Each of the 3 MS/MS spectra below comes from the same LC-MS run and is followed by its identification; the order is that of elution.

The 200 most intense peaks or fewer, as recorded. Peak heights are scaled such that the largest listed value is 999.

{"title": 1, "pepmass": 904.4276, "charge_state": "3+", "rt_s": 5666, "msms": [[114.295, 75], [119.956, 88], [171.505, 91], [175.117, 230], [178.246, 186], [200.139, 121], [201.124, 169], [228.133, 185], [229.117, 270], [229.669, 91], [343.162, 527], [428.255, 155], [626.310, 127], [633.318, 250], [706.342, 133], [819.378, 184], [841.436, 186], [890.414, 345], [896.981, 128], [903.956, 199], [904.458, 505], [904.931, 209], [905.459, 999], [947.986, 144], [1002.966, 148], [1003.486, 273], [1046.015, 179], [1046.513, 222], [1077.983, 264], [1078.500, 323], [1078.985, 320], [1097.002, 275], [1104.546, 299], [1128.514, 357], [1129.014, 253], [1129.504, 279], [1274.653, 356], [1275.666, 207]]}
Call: LDNLTSC[+71.0371]FTSM[+15.9949]HGLTLAADTEIDR
Match probability: 90%
Peaks accounted for: {"343.162": "b3", "1128.514": "y20^2", "1274.653": "y12", "890.414": "y8", "1104.546": "y10", "1003.486": "y9", "229.117": "b2", "1077.983": "y19^2", "1129.014": "y20^2 isotope", "633.318": "y5", "175.117": "y1", "1275.666": "y12 isotope", "228.133": "internal-NL", "819.378": "y7", "201.124": "a2", "626.310": "b6-18", "200.139": "internal-NL-28"}

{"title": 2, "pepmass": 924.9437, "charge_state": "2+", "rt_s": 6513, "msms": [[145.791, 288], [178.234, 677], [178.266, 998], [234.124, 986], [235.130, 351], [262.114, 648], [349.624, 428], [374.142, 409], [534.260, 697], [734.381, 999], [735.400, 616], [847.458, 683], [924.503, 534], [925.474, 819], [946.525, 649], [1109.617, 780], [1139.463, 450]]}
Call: NFESDFYVLSINWSK
Match probability: 90%
Backbone bonds with an ion: 5 of 14
Peaks accounted for: {"734.381": "y6", "234.124": "a2", "534.260": "y4", "847.458": "y7", "946.525": "y8", "262.114": "b2"}

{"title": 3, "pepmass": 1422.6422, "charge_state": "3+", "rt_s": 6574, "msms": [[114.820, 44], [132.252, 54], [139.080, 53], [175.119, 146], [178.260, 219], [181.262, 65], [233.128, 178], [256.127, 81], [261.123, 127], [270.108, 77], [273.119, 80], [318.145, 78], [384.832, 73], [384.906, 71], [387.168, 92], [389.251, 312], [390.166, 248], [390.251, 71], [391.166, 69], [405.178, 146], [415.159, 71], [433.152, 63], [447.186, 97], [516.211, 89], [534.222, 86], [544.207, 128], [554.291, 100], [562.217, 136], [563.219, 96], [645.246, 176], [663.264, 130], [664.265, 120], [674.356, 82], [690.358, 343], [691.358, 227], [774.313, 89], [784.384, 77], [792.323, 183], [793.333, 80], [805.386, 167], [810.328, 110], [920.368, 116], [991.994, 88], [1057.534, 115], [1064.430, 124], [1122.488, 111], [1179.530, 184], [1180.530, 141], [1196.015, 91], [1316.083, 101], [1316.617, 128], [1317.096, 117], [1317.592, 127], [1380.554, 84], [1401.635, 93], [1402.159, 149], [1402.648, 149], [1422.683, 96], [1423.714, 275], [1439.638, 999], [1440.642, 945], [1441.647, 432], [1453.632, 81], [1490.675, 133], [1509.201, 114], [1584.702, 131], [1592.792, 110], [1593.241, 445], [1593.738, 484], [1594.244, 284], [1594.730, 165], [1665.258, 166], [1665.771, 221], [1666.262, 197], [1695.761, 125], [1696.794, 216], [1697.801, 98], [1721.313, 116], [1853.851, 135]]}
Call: DGPYETFQGSPASQGILQFDMWDQKPYGMWDWDTLR
Match probability: 90%
Backbone bonds with an ion: 13 of 35
Peaks accounted for: {"1439.638": "y11", "1440.642": "y11 isotope", "1441.647": "y11 2nd isotope", "690.358": "y5", "389.251": "y3", "390.166": "internal-PYE", "691.358": "y5 isotope", "1179.530": "y9", "792.323": "b7-18", "233.128": "internal-PY-28", "645.246": "b6-18", "805.386": "y6", "175.119": "y1", "1180.530": "y9 isotope", "562.217": "b5", "663.264": "b6", "544.207": "b5-18", "261.123": "internal-PY", "1064.430": "b10-18", "920.368": "b8-18", "1122.488": "y8", "810.328": "b7", "1316.083": "y20^2", "554.291": "internal-PASQGI", "447.186": "internal-GPYE", "563.219": "b5 isotope", "534.222": "a5", "1453.632": "b26-18^2", "256.127": "internal-SPA", "273.119": "internal-QGS", "793.333": "b7-18 isotope", "318.145": "internal-GPY", "270.108": "b3", "784.384": "y12^2", "390.251": "y3 isotope", "415.159": "b4-18", "391.166": "internal-PYE isotope", "433.152": "internal-DMW"}

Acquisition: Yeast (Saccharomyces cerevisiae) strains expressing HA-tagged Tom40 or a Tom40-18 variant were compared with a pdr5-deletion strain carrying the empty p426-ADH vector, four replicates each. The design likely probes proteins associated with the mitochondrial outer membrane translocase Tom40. Recorded for this sample: organism: Saccharomyces cerevisiae. Digestion was done with trypsin. Fragmentation was done with HCD.